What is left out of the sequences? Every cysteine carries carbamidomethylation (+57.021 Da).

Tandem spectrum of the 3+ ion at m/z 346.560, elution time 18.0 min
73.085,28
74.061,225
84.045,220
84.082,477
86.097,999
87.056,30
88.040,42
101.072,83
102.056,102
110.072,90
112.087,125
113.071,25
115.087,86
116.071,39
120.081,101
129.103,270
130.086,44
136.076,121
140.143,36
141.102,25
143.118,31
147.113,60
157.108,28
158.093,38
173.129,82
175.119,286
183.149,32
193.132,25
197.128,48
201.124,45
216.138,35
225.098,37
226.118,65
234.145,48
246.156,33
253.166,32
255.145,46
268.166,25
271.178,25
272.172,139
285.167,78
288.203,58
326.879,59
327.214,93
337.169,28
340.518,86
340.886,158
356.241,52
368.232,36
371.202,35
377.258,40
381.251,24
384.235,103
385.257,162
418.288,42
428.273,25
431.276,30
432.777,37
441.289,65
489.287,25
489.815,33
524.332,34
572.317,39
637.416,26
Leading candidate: RQVIRPLR (secure)
Modifications: none
Chemical formula: C45H84N18O10
Calculated monoisotopic mass: 1036.6618 Da
Matched intensity: 48%
Bond coverage: 6 of 7
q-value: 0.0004
Observed mass: 1036.658 Da
Stretches of unproven order: I4-R5
Marked peaks:
73.085,28 (n/a)
74.061,225 (n/a)
84.045,220 (imm Q-NH3)
84.082,477 (n/a)
86.097,999 (imm L/I)
87.056,30 (n/a)
88.040,42 (n/a)
101.072,83 (imm Q)
102.056,102 (n/a)
110.072,90 (n/a)
112.087,125 (imm R-NH3)
113.071,25 (n/a)
115.087,86 (n/a)
116.071,39 (n/a)
120.081,101 (n/a)
129.103,270 (n/a)
130.086,44 (n/a)
136.076,121 (n/a)
140.143,36 (n/a)
141.102,25 (n/a)
143.118,31 (n/a)
147.113,60 (n/a)
157.108,28 (y1-H2O)
158.093,38 (y1-NH3)
173.129,82 (n/a)
175.119,286 (y1)
183.149,32 (n/a)
193.132,25 (y3++)
197.128,48 (n/a)
201.124,45 (n/a)
216.138,35 (n/a)
225.098,37 (n/a)
226.118,65 (n/a)
234.145,48 (n/a)
246.156,33 (n/a)
253.166,32 (n/a)
255.145,46 (n/a)
268.166,25 (n/a)
271.178,25 (n/a)
272.172,139 (n/a)
285.167,78 (b2)
288.203,58 (y2)
326.879,59 (n/a)
327.214,93 (b5++)
337.169,28 (n/a)
340.518,86 (n/a)
340.886,158 (parent-NH3+++)
356.241,52 (a3)
368.232,36 (y3-NH3)
371.202,35 (n/a)
377.258,40 (y6++)
381.251,24 (n/a)
384.235,103 (b3)
385.257,162 (y3)
418.288,42 (n/a)
428.273,25 (n/a)
431.276,30 (n/a)
432.777,37 (y7-NH3++)
441.289,65 (y7++)
489.287,25 (n/a)
489.815,33 (n/a)
524.332,34 (y4-NH3)
572.317,39 (n/a)
637.416,26 (y5-NH3)

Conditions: The peptides come from proteins digested with trypsin. Data were collected with HCD fragmentation on Q Exactive HF.